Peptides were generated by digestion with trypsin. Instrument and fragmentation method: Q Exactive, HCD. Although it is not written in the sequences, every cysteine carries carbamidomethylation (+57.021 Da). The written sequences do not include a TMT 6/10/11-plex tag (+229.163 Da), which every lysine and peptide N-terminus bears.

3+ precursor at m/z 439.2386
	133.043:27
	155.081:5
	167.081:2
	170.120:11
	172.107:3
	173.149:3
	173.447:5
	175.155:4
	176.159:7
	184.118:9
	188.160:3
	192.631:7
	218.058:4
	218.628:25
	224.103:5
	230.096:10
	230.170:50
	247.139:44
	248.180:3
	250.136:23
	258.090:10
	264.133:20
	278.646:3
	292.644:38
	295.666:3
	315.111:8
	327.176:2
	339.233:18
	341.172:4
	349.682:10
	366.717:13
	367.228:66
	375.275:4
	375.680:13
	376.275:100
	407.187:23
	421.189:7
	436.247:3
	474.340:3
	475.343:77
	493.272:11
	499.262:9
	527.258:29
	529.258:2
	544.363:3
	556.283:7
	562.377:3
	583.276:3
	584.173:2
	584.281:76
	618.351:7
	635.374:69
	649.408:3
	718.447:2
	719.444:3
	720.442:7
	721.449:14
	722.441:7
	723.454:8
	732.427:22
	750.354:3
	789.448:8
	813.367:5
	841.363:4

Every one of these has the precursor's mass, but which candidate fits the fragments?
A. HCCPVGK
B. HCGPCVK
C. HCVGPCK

Option B. A count of matched b and y ions gives 6 for A, 15 for B and 6 for C.

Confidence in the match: 99%
What each peak is: y1 = 376.28, y2 = 475.34, y3 = 635.37, y4 = 732.43, y4(2+) = 366.72, y5 = 789.45, b1 = 367.23, b1(2+) = 184.12, b2 = 527.26, b2(2+) = 264.13, b3 = 584.28, b3(2+) = 292.64, b4(2+) = 341.17, b5 = 841.36, b5(2+) = 421.19, y3-17 = 618.35, a1 = 339.23, a2 = 499.26, a3 = 556.28, a5 = 813.37, int(GP) = 155.08, int(CG) = 218.06, int(PC-28) = 230.10, int(PC) = 258.09, int(CGP) = 315.11, imm. C(cam) = 133.04, intact tag = 230.17